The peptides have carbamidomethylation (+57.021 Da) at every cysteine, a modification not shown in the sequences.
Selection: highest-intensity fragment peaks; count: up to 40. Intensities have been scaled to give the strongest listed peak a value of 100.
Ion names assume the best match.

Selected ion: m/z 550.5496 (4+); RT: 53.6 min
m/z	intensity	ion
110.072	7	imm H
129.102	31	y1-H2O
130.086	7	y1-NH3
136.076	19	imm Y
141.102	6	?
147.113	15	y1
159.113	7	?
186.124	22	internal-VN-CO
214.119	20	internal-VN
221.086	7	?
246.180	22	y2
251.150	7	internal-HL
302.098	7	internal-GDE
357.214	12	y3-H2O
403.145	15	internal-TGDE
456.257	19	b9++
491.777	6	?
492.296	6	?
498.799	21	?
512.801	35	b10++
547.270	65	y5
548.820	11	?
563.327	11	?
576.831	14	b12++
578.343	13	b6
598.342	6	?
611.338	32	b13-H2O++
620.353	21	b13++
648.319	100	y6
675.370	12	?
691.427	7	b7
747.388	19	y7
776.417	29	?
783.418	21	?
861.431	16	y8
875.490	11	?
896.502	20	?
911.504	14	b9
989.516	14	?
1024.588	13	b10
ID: KAGLAHLYGIAGSVNVTGDEVK - 99%
PTMs: none
Theoretical neutral mass: 2198.1695 Da
Error: -0.1 ppm
Explained intensity: 74%
Protein match: Fructose-1,6-bisphosphatase isozyme 2 (FBP2, O00757)
Organism: Homo sapiens

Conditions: Biological source: Homo sapiens. Protein cleavage by trypsin. Ion dissociation was performed by HCD.